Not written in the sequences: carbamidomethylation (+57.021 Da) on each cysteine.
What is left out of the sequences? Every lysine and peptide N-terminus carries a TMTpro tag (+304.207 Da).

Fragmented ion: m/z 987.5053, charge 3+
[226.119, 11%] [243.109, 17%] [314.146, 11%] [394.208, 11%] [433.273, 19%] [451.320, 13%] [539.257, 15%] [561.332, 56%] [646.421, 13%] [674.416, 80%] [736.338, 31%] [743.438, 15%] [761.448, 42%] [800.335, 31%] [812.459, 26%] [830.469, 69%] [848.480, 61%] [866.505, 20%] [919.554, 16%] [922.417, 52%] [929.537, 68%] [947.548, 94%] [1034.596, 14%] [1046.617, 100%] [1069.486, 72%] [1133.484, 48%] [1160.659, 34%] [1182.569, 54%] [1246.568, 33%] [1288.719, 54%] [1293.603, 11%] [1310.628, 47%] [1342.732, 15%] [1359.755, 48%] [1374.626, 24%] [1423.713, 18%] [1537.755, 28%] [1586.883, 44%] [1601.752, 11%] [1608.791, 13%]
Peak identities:
539.257: y4
800.335: y6 +NM[+15.9949]
1133.484: y8 +FW
1246.568: y9 +L
1374.626: y10 +Q
1601.752: y12 +NL
433.273: b1 +Q
561.332: b2 +Q
674.416: b3 +I
761.448: b4 +S
848.480: b5 +S
947.548: b6 +V
1046.617: b7 +V
1160.659: b8 +N
1288.719: b9 +Q
1359.755: b10 +A
1586.883: b12 +NL
736.338: y6-64
922.417: y7-64
1069.486: y8-64
1182.569: y9-64
1310.628: y10-64
1423.713: y11-64
1537.755: y12-64
1608.791: y13-64
743.438: b4-18
830.469: b5-18
929.537: b6-18
1342.732: b10-17
646.421: a3
919.554: a6
243.109: internal NQ
314.146: internal NQA
Rank 1: QQISSVVNQANLQLFWNM[+15.9949]YNSR
Conf.: high, 99%
Modifications: oxidation on M18; Formula: C124[13C]7H203N35[15N]2O39S; Theoretical neutral mass: 2959.4935 Da; Intensity explained: 93%; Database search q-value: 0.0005; Source protein: Protein NDRG4 (Ndrg4, Q9Z2L9); Residues: 187-208; Taxon: Rattus norvegicus; Observed mass: 2959.494 Da

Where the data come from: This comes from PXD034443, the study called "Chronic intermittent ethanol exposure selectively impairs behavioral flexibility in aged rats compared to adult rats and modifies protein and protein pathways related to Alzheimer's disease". Species sampled: Rattus norvegicus. The sample: material: hippocampus; time: aged (70 weeks old at start); tmt mix: ethanol gavage and water gavage rats; fraction: 5. The digestion used trypsin. Data were collected on Q Exactive HF.